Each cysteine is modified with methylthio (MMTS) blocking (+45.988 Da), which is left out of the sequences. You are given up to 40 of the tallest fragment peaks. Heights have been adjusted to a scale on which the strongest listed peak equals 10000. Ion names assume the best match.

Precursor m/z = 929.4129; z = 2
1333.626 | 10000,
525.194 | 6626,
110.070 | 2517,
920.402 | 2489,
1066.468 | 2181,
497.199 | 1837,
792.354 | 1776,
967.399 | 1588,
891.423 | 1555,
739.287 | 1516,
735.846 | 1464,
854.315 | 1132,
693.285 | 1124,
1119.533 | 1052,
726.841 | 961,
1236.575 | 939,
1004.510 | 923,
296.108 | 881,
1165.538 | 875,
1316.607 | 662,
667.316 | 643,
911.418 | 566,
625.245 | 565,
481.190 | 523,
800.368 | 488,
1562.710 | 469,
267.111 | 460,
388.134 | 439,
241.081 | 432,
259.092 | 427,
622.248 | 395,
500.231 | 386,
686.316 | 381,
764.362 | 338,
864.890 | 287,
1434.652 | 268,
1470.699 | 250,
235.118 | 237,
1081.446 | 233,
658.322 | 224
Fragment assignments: 296.108 -> y2; 481.190 -> y4; 625.245 -> y6; 739.287 -> y7; 854.315 -> y8; 967.399 -> y9; 1066.468 -> y10; 1165.538 -> y11; 1236.575 -> y12; 1333.626 -> y13; 667.316 -> y13^2; 735.846 -> y14^2; 800.368 -> y15^2; 864.890 -> y16^2; 259.092 -> b2; 388.134 -> b3; 525.194 -> b4; 622.248 -> b5; 693.285 -> b6; 792.354 -> b7; 891.423 -> b8; 1004.510 -> b9; 1119.533 -> b10; 1434.652 -> b14; 1562.710 -> b15; 1316.607 -> y13-17; 726.841 -> y14-18^2; 241.081 -> b2-18; 497.199 -> a4; 764.362 -> a7; 920.402 -> p-18^2; 235.118 -> internal HP; 267.111 -> internal EH; 110.070 -> H immonium
ID: (ac)-SEEHPAVVIDNGSGQCK (confidence 99%)
Mods: acetylation on the N-terminus; Chemical formula: C75H120N22O29S2; Precursor error: +4.3 ppm; Intensity explained: 96%; Bond coverage: 14 of 16; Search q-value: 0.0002; Neutral mass: 1856.811 Da

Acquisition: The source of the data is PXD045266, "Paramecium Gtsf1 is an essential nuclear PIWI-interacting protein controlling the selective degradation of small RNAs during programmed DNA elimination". Sample species: Paramecium triaurelia. Sample conditions: strain: 51; material: whole cells; time: about 1.5 h before onset of autogamy; extract: anti-FLAG immunoprecipitation. Proteolytic enzyme: trypsin. Acquired on LTQ Orbitrap Elite.